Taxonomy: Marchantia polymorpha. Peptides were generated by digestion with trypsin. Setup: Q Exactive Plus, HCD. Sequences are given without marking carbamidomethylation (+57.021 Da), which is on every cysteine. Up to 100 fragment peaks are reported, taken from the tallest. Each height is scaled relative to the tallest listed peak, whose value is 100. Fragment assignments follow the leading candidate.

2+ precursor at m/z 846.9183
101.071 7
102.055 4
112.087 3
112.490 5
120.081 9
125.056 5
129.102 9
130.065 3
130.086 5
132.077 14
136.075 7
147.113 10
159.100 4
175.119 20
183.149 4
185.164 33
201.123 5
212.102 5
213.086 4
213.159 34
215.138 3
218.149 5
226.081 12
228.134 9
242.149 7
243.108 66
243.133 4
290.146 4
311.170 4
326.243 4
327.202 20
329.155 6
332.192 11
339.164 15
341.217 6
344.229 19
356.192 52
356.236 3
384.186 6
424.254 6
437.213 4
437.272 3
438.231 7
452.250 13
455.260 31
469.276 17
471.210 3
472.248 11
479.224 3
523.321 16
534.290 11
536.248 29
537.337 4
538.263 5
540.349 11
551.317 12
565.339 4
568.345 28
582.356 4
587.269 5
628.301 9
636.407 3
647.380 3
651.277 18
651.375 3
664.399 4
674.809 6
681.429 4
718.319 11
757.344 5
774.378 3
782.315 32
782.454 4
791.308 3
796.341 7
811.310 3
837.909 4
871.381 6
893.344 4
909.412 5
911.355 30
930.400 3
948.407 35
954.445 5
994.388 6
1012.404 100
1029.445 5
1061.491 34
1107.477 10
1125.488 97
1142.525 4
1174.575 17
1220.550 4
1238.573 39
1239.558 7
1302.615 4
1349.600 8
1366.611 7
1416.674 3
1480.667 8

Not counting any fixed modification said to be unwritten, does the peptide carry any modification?
Yes, the peptide bears oxidation on M12.

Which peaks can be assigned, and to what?
y(1) = 147.113, y(2) = 218.149, y(3) = 332.192, y(4) = 479.224, y(5) = 536.248, y(6) = 651.277, y(7) = 782.315, y(8) = 911.355, y(9) = 1012.404, y(10) = 1125.488, y(11) = 1238.573, y(13) = 1480.667, b(2) = 213.159, b(3) = 327.202, b(4) = 455.260, b(5) = 568.345, b(6) = 681.429, y(1)-H2O = 129.102, y(1)-NH3 = 130.086, y(2)-NH3 = 201.123, y(5)-CH4SO = 472.248, y(7)-CH4SO = 718.319, y(8)-H2O = 893.344, y(9)-CH4SO = 948.407, y(9)-H2O = 994.388, y(10)-CH4SO = 1061.491, y(10)-H2O = 1107.477, y(11)-CH4SO = 1174.575, y(12)-NH3 = 1349.600, y(12)-H2O++ = 674.809, y(13)-CH4SO = 1416.674, b(4)-NH3 = 438.231, b(5)-NH3 = 551.317, b(6)-NH3 = 664.399, a(2) = 185.164, a(5) = 540.349, precursor-H2O++ = 837.909, int(LT) = 215.138, int(LN) = 228.134, int(QL) = 242.149, int(NQ) = 243.108, int(LNQ) = 356.192, int(LNQL) = 469.276, immonium Q = 101.071, immonium E = 102.055

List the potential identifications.
VLNQLLTEMDGM(ox)NAK, 99%

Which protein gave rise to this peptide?
Uncharacterized protein (AXG93_1200s1510, A0A176WJS4), residues 612 to 626; number of other genes with the same peptide: 1.

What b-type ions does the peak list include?
b2, b3, b4, b5 and b6.